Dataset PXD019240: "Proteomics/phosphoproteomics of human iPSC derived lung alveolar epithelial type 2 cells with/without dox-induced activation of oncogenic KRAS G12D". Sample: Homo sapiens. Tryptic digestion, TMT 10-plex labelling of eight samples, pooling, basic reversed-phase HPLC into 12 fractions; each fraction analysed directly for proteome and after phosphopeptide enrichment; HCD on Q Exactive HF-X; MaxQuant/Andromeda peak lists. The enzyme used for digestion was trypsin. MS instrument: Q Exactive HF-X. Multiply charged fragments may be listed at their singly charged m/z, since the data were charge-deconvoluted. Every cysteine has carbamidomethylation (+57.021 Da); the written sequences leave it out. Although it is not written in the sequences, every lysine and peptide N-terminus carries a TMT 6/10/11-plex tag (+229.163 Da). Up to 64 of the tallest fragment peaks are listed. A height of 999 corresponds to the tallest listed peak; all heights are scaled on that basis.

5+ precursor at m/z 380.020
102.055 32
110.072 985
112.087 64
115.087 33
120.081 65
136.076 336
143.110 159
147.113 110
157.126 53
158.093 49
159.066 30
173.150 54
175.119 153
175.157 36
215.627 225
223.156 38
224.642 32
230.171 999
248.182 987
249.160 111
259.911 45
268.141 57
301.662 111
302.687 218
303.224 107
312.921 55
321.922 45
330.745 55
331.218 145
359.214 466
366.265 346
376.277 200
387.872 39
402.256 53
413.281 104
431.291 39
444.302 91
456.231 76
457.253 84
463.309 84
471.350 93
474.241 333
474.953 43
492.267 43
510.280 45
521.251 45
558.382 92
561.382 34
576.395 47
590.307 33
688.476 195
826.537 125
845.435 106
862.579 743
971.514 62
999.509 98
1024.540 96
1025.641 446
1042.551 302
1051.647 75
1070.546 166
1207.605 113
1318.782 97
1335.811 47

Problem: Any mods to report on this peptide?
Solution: Modifications to report: none.

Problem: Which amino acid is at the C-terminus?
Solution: The residue is lysine (K).

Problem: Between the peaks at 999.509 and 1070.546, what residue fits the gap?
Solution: The step is 71.037; alanine (A) has residue mass 71.037 and matches it.

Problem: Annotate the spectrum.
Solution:
102.055 → imm(E)
110.072 → imm(H)
112.087 → imm(R-NH3)
230.171 → intact tag
331.218 → a1
359.214 → b1
376.277 → y1
456.231 → b2-H2O
474.241 → b2
474.953 → y11+++
558.382 → y3-H2O
576.395 → y3
826.537 → y5
845.435 → b5
971.514 → a7
999.509 → b7
1042.551 → a8
1051.647 → y8
1070.546 → b8
1207.605 → b9
1318.782 → y10-NH3
1335.811 → y10

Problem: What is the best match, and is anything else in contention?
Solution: EDSQRPGAHLTVK
How sure: high

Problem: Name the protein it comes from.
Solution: Heterogeneous nuclear ribonucleoprotein A1 (HNRNPA1, P09651), residues 93 to 105 (other genes whose proteins hold it: 1).

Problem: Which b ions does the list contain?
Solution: b1, b2, b5, b7, b8 and b9.

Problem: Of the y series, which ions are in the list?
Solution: y1, y3, y5, y8, y10 and y11.

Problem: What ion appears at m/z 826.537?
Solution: The signal at m/z 826.537 is annotated y5: the last 5 residues (HLTVK), charge 1+.